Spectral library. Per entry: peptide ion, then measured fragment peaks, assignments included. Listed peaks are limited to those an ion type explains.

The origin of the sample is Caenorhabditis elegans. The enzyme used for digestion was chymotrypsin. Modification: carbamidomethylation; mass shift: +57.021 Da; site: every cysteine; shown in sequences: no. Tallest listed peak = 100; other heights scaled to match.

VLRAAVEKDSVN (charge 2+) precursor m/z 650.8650
133.061 ... 21 <y1>; 185.165 ... 13 <a2>; 232.130 ... 9 <y2>; 369.261 ... 15 <b3>
373.172 ... 8 <internal-EKD>; 434.275 ... 7 <b8 2+>; 483.342 ... 8 <a5>; 511.336 ... 20 <b5>
582.409 ... 19 <a6>; 610.405 ... 61 <b6>; 711.452 ... 31 <a7>; 739.447 ... 94 <b7>
867.542 ... 48 <b8>; 964.560 ... 65 <b9-H2O>; 982.569 ... 100 <b9>; 1051.592 ... 42 <b10-H2O>
1069.602 ... 79 <b10>
Confidence: near certain, 99%

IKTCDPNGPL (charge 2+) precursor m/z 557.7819
127.087 ... 11 <internal-GP-CO>; 155.082 ... 23 <internal-GP>; 212.103 ... 12 <internal-PN>; 229.155 ... 100 <y2>
242.187 ... 23 <b2>; 262.086 ... 8 <internal-TC>; 269.125 ... 9 <internal-PNG>; 276.065 ... 6 <internal-CD>
286.177 ... 19 <y3>; 327.131 ... 3 <internal-DPN>; 343.235 ... 8 <b3>; 377.113 ... 24 <internal-TCD>
384.152 ... 4 <internal-DPNG>; 480.246 ... 24 <y5-NH3>; 497.272 ... 15 <y5>; 505.208 ... 13 <internal-KTCD>
595.274 ... 7 <y6-NH3>; 600.282 ... 7 <b5-H2O>; 612.298 ... 3 <y6>; 618.292 ... 41 <b5>
829.388 ... 10 <b7>; 868.398 ... 10 <b8-H2O>; 886.409 ... 21 <b8>; 983.464 ... 4 <b9>
984.448 ... 4 <y9-NH3>; 1001.471 ... 6 <y9>
Confidence: near certain, 99%

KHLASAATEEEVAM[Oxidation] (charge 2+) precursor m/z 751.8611
166.054 ... 79 <y1>; 173.092 ... 35 <y2-CH4SO>; 219.080 ... 4 <y2-H2O>; 231.098 ... 7 <internal-TE>
237.091 ... 100 <y2>; 241.082 ... 7 <internal-EE-H2O>; 251.151 ... 6 <internal-HL>; 259.093 ... 12 <internal-EE>
266.162 ... 9 <b2>; 322.188 ... 3 <internal-HLA>; 336.160 ... 9 <y3>; 340.151 ... 2 <internal-EEV-H2O>
358.162 ... 3 <internal-EEV>; 360.141 ... 4 <internal-TEE>; 361.236 ... 4 <b3-H2O>; 370.125 ... 4 <internal-EEE-H2O>
379.246 ... 10 <b3>; 388.136 ... 5 <internal-EEE>; 450.284 ... 11 <b4>; 489.184 ... 4 <internal-TEEE>
537.316 ... 7 <b5>; 580.358 ... 2 <a6>; 590.343 ... 4 <b6-H2O>; 608.354 ... 14 <b6>
651.396 ... 4 <a7>; 661.380 ... 4 <b7-H2O>; 679.390 ... 24 <b7>; 762.428 ... 10 <b8-H2O>
780.438 ... 18 <b8>; 881.486 ... 2 <a9>; 891.471 ... 14 <b9-H2O>; 909.481 ... 31 <b9>
1010.528 ... 5 <a10>; 1020.513 ... 12 <b10-H2O>; 1038.524 ... 46 <b10>; 1139.570 ... 11 <a11>
1149.555 ... 19 <b11-H2O>; 1167.566 ... 86 <b11>; 1238.634 ... 8 <a12>; 1248.625 ... 9 <b12-H2O>
1266.635 ... 30 <b12>; 1319.662 ... 2 <b13-H2O>; 1337.673 ... 9 <b13>
Confidence: near certain, 99%